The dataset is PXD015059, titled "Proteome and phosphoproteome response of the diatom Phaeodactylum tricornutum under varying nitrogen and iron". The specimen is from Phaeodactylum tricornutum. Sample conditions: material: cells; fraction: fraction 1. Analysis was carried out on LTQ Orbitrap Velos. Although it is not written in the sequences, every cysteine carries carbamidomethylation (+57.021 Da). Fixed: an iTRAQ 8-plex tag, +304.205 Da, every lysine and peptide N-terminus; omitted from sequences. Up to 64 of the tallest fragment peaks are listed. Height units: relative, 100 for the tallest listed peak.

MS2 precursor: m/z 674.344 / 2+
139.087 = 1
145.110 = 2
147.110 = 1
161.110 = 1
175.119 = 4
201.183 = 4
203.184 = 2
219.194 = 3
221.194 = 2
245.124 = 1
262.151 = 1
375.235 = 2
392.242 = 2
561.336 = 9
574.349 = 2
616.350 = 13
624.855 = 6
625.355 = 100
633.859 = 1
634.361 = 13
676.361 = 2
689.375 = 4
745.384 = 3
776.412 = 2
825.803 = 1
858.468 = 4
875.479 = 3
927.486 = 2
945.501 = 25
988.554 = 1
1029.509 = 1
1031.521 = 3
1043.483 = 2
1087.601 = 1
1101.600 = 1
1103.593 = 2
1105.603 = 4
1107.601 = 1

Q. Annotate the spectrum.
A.
y_1	175.119
y_2	262.151
y_3	375.235
y_5	561.336
y_6	676.361
b_1	392.242
y_2-NH3	245.124
y_7-H3PO4	745.384
y_8-H3PO4	858.468
b_3-H3PO4	574.349
b_4-H3PO4	689.375
b_5-H3PO4	776.412
b_6-H3PO4	875.479
b_7-H3PO4	988.554
prec-H3PO4 2+	625.355

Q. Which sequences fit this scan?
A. SIS[+79.9663]DSVLSR (prob. 98%)

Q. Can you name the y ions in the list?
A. y1, y2, y3, y5 and y6.

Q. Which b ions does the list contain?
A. b1.

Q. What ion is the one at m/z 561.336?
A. The peak at m/z 561.336 is the ion y_5, which here means the last 5 residues (SVLSR), charge 1+.